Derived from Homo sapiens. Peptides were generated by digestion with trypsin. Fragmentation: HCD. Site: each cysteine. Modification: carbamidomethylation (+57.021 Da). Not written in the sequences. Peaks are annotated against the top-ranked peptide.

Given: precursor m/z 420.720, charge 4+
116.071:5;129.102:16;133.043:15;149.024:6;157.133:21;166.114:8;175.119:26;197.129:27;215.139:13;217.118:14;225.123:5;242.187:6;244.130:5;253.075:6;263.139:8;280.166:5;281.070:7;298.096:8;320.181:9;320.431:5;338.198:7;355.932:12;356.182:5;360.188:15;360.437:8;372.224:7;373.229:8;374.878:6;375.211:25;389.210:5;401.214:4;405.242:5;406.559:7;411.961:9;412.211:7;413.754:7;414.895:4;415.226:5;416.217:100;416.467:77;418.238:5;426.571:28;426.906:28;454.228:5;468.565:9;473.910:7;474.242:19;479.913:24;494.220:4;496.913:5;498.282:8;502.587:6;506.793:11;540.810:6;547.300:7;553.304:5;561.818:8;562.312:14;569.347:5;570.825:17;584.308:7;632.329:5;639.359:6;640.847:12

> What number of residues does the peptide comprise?
Peptide length = 12 residues.

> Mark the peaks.
175.12 y1, 166.11 y2^2+, 413.75 y6^2+, 506.79 y7^2+, 338.20 y7^3+, 570.83 y8^2+, 639.36 y9^2+, 426.57 y9^3+, 320.18 y9^4+, 479.91 y10^3+, 360.19 y10^4+, 502.59 b11^3+, 405.24 y6-NH3^2+, 498.28 y7-NH3^2+, 561.82 y8-H2O^2+, 562.31 y8-NH3^2+, 225.12 b2-H2O, 215.14 a2, 416.22 prec-H2O^4+, 416.47 prec-NH3^4+, 298.10 CH internal, 133.04 C(cam) immonium, 320.43 y9^4+ 13C, 360.44 y10^4+ 13C, 426.91 y9^3+ 13C

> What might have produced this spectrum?
ELCHQWLRPERR
Match confidence: near certain, 99%